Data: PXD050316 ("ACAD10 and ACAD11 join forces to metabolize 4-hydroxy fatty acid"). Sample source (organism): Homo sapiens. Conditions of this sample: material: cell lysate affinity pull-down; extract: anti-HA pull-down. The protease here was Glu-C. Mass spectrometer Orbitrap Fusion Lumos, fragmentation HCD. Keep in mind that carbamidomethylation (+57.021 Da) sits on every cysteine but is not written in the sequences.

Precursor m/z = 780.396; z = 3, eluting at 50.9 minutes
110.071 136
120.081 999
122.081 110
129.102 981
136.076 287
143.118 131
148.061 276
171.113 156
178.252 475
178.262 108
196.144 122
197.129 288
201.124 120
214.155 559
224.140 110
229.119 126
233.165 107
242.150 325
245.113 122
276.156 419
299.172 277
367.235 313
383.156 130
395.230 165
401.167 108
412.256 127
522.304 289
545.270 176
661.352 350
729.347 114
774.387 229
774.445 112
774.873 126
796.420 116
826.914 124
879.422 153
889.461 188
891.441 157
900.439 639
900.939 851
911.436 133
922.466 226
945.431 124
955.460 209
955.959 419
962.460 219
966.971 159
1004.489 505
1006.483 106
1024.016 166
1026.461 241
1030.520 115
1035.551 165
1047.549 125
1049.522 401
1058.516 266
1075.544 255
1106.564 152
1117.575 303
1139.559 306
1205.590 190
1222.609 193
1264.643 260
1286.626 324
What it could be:
1) QLGLQPSESIFLDDLGTNLKE + a sodium ion in place of a proton (+21.982 Da) (site open) (90%)
From protein: Acyl-CoA dehydrogenase family member 10 (ACAD10, Q6JQN1) | Location: 200-220 | Observed mass: 2338.166 Da
Marked peaks:
110.071 136 none
120.081 999 immonium F
122.081 110 none
129.102 981 none
136.076 287 none
143.118 131 internal-LG-CO
148.061 276 y1
171.113 156 internal-LG
178.252 475 none
178.262 108 none
196.144 122 none
197.129 288 none
201.124 120 internal-SI
214.155 559 a2
224.140 110 b2-H2O
229.119 126 internal-LD
233.165 107 none
242.150 325 b2
245.113 122 none
276.156 419 y2
299.172 277 b3
367.235 313 none
383.156 130 none
395.230 165 b4-NH3
401.167 108 internal-DDLG
412.256 127 b4
522.304 289 b5-H2O
545.270 176 none
661.352 350 y6
729.347 114 none
774.387 229 precursor-H2O^3+
774.445 112 y7
774.873 126 none
796.420 116 none
826.914 124 none
879.422 153 none
889.461 188 y8
891.441 157 y16-H2O^2+
900.439 639 y16^2+
900.939 851 y16^2+ M+1
911.436 133 none
922.466 226 none
945.431 124 b9-NH3
955.460 209 y17-H2O^2+
955.959 419 y17-NH3^2+
962.460 219 b9
966.971 159 none
1004.489 505 y9
1006.483 106 none
1024.016 166 none
1026.461 241 none
1030.520 115 none
1035.551 165 none
1047.549 125 a10
1049.522 401 y19^2+
1058.516 266 b10-NH3
1075.544 255 b10
1106.564 152 none
1117.575 303 y10
1139.559 306 none
1205.590 190 b11-NH3
1222.609 193 b11
1264.643 260 y11
1286.626 324 none